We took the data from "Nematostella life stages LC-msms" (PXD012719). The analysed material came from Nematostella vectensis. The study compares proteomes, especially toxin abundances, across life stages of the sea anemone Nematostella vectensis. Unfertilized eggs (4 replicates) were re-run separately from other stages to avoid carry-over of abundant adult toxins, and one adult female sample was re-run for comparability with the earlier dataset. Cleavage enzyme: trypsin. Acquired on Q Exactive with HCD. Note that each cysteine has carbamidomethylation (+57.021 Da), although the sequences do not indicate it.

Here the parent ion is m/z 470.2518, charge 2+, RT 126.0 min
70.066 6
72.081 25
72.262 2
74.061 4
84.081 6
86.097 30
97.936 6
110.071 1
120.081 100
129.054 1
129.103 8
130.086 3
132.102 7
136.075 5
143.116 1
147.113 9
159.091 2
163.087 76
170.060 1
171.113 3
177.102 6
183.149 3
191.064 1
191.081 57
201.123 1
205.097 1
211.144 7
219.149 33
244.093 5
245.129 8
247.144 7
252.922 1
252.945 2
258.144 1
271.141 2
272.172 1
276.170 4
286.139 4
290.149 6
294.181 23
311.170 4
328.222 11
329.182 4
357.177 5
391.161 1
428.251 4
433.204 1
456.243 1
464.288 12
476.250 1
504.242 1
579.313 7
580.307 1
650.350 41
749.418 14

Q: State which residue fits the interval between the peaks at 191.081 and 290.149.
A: A residue mass of 99.068, that of valine (V), matches the observed gap of 99.068.

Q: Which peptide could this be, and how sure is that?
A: [+43.0058]-FVADGLFK [0.90]

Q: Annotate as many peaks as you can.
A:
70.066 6 unassigned
72.081 25 imm(V)
72.262 2 unassigned
74.061 4 unassigned
84.081 6 imm(K-NH3)
86.097 30 imm(L/I)
97.936 6 unassigned
110.071 1 unassigned
120.081 100 imm(F)
129.054 1 unassigned
129.103 8 y1-H2O
130.086 3 y1-NH3
132.102 7 unassigned
136.075 5 unassigned
143.116 1 internal VA-CO
147.113 9 y1
159.091 2 unassigned
163.087 76 a1
170.060 1 unassigned
171.113 3 internal VA
177.102 6 unassigned
183.149 3 unassigned
191.064 1 unassigned
191.081 57 b1
201.123 1 unassigned
205.097 1 unassigned
211.144 7 unassigned
219.149 33 unassigned
244.093 5 internal ADG
245.129 8 unassigned
247.144 7 unassigned
252.922 1 unassigned
252.945 2 unassigned
258.144 1 unassigned
271.141 2 unassigned
272.172 1 unassigned
276.170 4 y2-H2O
286.139 4 internal VAD
290.149 6 b2
294.181 23 y2
311.170 4 unassigned
328.222 11 unassigned
329.182 4 unassigned
357.177 5 internal ADGL
391.161 1 unassigned
428.251 4 unassigned
433.204 1 unassigned
456.243 1 unassigned
464.288 12 y4
476.250 1 unassigned
504.242 1 unassigned
579.313 7 y5
580.307 1 unassigned
650.350 41 y6
749.418 14 y7

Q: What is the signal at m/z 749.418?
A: Assignment for m/z 749.418: y7, i.e. the last 7 residues (VADGLFK), charge 1+.

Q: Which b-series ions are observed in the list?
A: b1 and b2.